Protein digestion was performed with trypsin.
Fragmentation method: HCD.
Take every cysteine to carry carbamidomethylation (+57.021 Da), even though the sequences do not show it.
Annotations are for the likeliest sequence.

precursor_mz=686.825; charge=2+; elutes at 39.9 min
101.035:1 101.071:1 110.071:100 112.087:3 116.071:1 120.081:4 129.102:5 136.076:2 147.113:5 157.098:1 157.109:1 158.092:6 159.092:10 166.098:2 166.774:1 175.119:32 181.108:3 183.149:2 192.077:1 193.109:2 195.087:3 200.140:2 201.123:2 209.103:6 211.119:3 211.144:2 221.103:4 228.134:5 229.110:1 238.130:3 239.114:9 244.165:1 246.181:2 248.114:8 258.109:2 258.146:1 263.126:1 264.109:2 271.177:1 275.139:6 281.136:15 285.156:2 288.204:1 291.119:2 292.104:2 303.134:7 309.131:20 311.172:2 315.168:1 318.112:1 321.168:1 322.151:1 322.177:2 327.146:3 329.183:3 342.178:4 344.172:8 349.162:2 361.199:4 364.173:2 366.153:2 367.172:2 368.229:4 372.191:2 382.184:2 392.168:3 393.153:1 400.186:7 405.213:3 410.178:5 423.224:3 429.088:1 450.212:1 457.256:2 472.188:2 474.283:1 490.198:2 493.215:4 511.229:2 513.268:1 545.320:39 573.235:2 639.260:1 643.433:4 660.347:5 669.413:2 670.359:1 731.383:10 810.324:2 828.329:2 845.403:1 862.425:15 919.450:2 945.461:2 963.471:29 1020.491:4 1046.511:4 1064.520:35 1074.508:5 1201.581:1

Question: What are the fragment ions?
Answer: b1 (101.035) | immonium H (110.071) | immonium R-NH3 (112.087) | y1-H2O (157.109) | y1-NH3 (158.092) | immonium W (159.092) | y1 (175.119) | AH-CO internal (181.108) | AH internal (209.103) | HT-CO internal (211.119) | HT-H2O internal (221.103) | HT internal (239.114) | ADA internal (258.109) | a3 (281.136) | b3-H2O (291.119) | b3 (309.131) | MAD internal (318.112) | y2-NH3 (344.172) | y2 (361.199) | a4 (382.184) | b4-H2O (392.168) | b4 (410.178) | y3-NH3 (457.256) | y3 (474.283) | b5-H2O (493.215) | b5 (511.229) | y4 (545.320) | y5 (660.347) | y6 (731.383) | b8-H2O (810.324) | b8 (828.329) | y7-NH3 (845.403) | y7 (862.425) | y8-H2O (945.461) | y8 (963.471) | y9-H2O (1046.511) | y9 (1064.520) | y10 (1201.581)

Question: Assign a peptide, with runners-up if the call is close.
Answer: (carb)-GAHTTMADALWR, 0.99